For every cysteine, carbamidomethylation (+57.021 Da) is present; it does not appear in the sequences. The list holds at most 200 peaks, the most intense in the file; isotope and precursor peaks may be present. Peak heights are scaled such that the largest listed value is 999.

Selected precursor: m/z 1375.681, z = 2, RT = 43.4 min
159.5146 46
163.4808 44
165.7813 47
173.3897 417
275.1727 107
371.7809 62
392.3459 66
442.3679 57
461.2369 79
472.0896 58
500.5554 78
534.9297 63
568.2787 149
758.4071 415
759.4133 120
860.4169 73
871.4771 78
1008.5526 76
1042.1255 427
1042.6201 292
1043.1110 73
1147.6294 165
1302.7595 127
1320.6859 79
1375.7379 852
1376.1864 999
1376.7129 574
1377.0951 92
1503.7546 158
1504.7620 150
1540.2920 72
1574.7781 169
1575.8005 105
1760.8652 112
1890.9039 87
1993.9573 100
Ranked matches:
- IANASGALYEWAGGYAFHLPTVADAGK, strong
Modifications: none
Chemical formula: C127H184N32O37
Monoisotopic mass: 2749.3500 Da
Source protein: Uncharacterized protein (FEAC_09450, A0A0D8FVC6)
Location: 643-669
Protein's organism: Ferrimicrobium acidiphilum
Neutral mass: 2749.347 Da
Peptide ends: one end was not made by the enzyme
Ion assignments: 275.1727 -> y3, 461.2369 -> y5, 568.2787 -> b7-NH3, 758.4071 -> y8, 759.4133 -> y8 M+1, 871.4771 -> y9, 1008.5526 -> y10, 1503.7546 -> y15, 1504.7620 -> y15 M+1, 1574.7781 -> y16, 1760.8652 -> y17

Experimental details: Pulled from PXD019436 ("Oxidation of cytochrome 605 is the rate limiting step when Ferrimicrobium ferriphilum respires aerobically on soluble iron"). Sample organism: Ferrimicrobium acidiphilum DSM 19497. Experimental condition: run type: fraction series; strain: DSM 19497; material: cells; fraction: basic reverse phase fraction 04. Protease for the digest: trypsin. Which instrument and fragmentation? Orbitrap Fusion and HCD.